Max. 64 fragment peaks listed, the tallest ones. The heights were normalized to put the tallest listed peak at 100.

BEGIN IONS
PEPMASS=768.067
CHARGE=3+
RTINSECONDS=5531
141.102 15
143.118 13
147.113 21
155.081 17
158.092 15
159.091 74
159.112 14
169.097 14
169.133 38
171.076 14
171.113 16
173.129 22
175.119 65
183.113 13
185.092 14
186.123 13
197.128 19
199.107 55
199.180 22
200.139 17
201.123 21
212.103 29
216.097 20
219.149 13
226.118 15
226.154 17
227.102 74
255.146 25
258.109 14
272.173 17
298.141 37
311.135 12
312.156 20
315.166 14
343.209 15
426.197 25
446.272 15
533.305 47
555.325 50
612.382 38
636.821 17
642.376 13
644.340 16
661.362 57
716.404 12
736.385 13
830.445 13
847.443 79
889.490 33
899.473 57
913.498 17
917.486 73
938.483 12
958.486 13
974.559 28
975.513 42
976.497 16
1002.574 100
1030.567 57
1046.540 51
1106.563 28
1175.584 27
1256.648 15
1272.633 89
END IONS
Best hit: SVRWLSTSIPEAQWQSSLAR, 99%
Modified residues: none | Molecular formula: C102H160N30O31 | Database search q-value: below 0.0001 | Precursor neutral mass: 2301.179 Da
Fragment annotation:
- y1-NH3+, 158.09
- imm W, 159.09
- a2+, 159.11
- b2-H2O+, 169.10
- internal LS-CO, 173.13
- y1+, 175.12
- internal LS-H2O, 183.11
- internal PE-CO, 199.11
- internal LS, 201.12
- internal QS, 216.10
- internal PE, 227.10
- internal PEA, 298.14
- b3+, 343.21
- internal PEAQ, 426.20
- y4+, 446.27
- y5+, 533.31
- y11++, 636.82
- b5+, 642.38
- y6-NH3+, 644.34
- y6+, 661.36
- b7+, 830.45
- y7+, 847.44
- a8+, 889.49
- b8-H2O+, 899.47
- b8+, 917.49
- a9+, 1002.57
- b9+, 1030.57
- y9+, 1046.54
- y10+, 1175.58
- y11+, 1272.63

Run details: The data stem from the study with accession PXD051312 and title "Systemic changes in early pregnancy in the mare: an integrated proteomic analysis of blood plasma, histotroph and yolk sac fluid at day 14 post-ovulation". The sample was sourced from Equus caballus. Protein cleavage by trypsin. Fragmentation technique: HCD.